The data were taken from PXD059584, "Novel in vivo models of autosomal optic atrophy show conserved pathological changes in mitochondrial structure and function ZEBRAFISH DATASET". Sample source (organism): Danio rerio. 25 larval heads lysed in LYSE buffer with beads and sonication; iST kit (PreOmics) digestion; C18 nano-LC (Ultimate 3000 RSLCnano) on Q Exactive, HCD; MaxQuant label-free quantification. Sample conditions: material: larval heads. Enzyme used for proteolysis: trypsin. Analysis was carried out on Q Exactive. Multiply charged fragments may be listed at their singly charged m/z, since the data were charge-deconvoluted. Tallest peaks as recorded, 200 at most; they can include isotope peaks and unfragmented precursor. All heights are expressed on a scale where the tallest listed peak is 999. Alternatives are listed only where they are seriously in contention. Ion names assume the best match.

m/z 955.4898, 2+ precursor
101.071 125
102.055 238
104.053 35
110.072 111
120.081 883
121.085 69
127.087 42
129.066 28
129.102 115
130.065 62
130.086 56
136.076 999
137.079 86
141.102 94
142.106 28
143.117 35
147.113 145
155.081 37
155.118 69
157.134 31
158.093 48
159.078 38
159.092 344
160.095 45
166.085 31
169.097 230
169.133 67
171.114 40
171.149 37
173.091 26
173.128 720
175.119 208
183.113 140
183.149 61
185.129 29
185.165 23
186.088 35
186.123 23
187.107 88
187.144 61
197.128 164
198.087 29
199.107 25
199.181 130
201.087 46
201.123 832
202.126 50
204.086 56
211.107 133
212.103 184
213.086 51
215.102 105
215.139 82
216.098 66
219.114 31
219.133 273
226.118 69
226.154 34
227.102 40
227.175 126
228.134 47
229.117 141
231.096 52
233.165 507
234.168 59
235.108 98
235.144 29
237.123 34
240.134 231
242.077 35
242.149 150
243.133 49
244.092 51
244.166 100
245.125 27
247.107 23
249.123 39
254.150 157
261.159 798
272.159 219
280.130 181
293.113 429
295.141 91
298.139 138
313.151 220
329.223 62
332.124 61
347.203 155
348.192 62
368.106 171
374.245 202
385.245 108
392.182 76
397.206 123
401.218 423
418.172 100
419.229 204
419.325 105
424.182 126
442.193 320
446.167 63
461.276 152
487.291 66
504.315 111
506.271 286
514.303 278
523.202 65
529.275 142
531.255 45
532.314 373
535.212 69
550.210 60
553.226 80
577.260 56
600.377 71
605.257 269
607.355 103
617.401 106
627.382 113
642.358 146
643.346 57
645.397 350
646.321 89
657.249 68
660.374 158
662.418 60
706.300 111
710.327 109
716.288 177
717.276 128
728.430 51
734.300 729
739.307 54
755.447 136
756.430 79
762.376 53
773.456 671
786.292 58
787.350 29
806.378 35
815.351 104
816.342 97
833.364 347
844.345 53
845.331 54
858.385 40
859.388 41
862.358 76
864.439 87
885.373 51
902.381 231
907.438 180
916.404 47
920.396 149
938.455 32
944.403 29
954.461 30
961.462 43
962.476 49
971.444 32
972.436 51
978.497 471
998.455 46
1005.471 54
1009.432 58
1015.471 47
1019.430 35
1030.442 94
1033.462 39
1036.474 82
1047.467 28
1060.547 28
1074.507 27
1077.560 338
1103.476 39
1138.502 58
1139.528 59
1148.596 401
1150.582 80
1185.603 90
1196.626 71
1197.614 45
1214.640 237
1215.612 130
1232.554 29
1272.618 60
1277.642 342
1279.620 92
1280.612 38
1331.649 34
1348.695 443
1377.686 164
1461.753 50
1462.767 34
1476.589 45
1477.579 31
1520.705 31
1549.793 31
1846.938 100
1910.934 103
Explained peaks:
y1 +R: 175.119
y3 +AT: 347.203
y5 +FL: 607.355
y8 +NQE: 978.497
y9 +V: 1077.560
y10 +A: 1148.596
y11 +E: 1277.642
y12 +A: 1348.695
y13 +L: 1461.753
b2 +VD: 215.102
y1-NH3: 158.093
y8-NH3: 961.462
y9-NH3: 1060.547
y12-NH3: 1331.649
a2: 187.107
immonium Q: 101.071
immonium E: 102.055
immonium F: 120.081
immonium F 13C: 121.085
y13 13C: 1462.767
Proposed sequence: VDFSLAEAVNQEFLATR
Conf.: 99%
Formula: C85H132N22O28
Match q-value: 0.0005
From protein: Peripherin (prph, Q502Q7)
Protein's organism: Danio rerio
Precursor neutral mass: 1908.965 Da
Residues the ladder does not order: V1-D2, F3-S4, N10-E12, F13-L14, A15-T16